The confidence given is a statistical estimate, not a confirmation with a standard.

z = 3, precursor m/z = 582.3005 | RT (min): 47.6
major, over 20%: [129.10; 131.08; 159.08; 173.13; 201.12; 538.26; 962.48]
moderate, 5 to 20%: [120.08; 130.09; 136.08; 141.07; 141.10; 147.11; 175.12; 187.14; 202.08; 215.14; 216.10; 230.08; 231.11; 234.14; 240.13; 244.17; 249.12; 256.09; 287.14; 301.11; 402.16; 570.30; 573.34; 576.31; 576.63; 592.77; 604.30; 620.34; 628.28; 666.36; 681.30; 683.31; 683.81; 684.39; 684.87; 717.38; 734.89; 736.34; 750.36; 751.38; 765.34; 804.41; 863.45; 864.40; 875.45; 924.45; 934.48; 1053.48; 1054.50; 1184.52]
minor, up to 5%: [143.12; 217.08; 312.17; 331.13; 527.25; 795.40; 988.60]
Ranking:
- EFTGAHIDIDKQKDK	60%
Observed mass: 1743.880 Da
Interpreted peaks:
- 147.11: y(1)+
- 620.34: y(10)++
- 734.89: y(13)++
- 129.10: y(1)-H2O+
- 130.09: y(1)-NH3+
- 249.12: a(2)+
- 576.31: parent-H2O+++
- 576.63: parent-NH3+++
- 120.08: immonium F
Probably mixed in: GTDSQAMEEEKPEGHV (3+), giving b(2)+ 159.08, y(3)+ 312.17, y(5)+ 538.26, y(6)+ 666.36, y(7)+ 795.40, y(8)+ 924.45, y(9)+ 1053.48, y(10)+ 1184.52

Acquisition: Species listed for the study: Homo sapiens and Mus musculus. Enzyme used for proteolysis: trypsin. Instrument of acquisition: Q Exactive.